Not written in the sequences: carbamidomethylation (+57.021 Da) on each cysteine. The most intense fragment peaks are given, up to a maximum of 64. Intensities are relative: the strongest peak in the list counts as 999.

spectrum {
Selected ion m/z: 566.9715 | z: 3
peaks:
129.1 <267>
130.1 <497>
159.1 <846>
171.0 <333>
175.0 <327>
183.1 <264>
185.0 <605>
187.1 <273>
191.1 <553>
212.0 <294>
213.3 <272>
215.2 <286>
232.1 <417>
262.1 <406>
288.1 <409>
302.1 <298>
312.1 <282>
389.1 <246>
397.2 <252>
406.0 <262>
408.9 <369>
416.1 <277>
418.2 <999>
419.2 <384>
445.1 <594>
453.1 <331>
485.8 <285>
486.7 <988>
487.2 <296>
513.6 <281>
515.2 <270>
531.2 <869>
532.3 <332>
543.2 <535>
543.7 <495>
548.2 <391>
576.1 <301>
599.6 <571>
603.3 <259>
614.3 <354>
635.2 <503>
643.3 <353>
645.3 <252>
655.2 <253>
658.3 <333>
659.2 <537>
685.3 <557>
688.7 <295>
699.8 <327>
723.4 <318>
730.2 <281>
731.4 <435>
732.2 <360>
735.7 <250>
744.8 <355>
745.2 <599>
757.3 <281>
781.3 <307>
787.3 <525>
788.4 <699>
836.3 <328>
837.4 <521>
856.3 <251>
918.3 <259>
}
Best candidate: VIQPLTEMGAQIWGR
Match confidence: 99%
Other candidates: -
Mods: none
Monoisotopic mass: 1697.8923 Da
Explained intensity: 27%
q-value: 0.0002
Organism: Trichodesmium erythraeum
Fragment ions: W immonium = 159.1; y1 = 175.0; a2 = 185.0; y2 = 232.1; y3 = 418.2; y3 13C = 419.2; y9-H2O 2+ = 515.2; y4 = 531.2; y4 13C = 532.3; y5 = 659.2; y6 = 730.2; b7 = 781.3; y7 = 787.3; y8 = 918.3

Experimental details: Sample from Trichodesmium erythraeum IMS101. Sample details: strain: IMS101. enzyme=trypsin. MS instrument: Orbitrap Fusion. Fragment tolerance: 0.5 m/z.